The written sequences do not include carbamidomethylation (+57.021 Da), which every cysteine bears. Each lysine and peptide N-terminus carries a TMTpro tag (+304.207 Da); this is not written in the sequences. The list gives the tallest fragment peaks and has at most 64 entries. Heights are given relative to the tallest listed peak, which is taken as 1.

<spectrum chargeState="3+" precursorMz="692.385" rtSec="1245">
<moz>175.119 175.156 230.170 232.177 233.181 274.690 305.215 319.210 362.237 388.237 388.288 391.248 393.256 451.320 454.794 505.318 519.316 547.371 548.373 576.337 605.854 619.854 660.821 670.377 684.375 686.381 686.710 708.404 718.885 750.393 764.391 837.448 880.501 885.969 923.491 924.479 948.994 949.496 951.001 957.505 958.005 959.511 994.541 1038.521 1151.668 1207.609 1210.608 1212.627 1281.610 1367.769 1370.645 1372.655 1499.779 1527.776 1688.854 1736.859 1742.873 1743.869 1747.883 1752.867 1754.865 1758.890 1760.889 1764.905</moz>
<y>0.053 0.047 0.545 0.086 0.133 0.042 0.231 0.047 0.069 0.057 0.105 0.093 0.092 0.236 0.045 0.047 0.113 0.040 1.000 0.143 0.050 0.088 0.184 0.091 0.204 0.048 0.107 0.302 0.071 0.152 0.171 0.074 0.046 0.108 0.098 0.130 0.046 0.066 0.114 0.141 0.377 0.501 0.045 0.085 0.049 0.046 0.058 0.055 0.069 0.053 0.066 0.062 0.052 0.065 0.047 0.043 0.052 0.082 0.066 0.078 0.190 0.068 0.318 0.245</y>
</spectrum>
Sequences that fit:
- GKNENSECPK: near certain
Modifications: only the fixed ones
Explained intensity: 40%
Bond coverage: 9 of 9
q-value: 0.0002
Species: Homo sapiens
Precursor neutral mass: 2074.133 Da
What each peak is: 548.373 [y2]; 708.404 [y3]; 451.320 [y1]; 305.215 [whole tag]; 684.375 [b7^2]; 764.391 [b8^2]; 576.337 [b5^2]; 924.479 [y5]; 519.316 [b4^2]; 686.710 [prec-NH3^3]; 619.854 [b6^2]; 1038.521 [y6]; 837.448 [y4]; 1281.610 [y8]; 362.237 [b1]; 1527.776 [b8]; 1499.779 [a8]; 1151.668 [b5]; 686.381 [prec-H2O^3]; 454.794 [b3^2]; 274.690 [y2^2]

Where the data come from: Experimental condition: organism: Homo sapiens; influenza A virus; strain: A549; material: cells; fraction: F13. The peptides come from proteins digested with trypsin. The fragments were produced by HCD.